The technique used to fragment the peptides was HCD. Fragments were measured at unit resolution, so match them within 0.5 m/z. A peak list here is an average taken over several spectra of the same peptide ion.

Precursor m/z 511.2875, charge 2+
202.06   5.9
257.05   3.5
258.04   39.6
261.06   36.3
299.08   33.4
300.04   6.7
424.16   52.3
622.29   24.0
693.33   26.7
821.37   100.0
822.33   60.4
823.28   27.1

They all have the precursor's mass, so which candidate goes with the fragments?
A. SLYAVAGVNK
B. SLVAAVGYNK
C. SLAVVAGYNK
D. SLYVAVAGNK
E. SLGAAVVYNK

E fits best.

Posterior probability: 99%
Labelled peaks: 258.04 (b3); 261.06 (y2); 424.16 (y3); 622.29 (y5); 693.33 (y6); 821.37 (y8); 822.33 (y8 13C)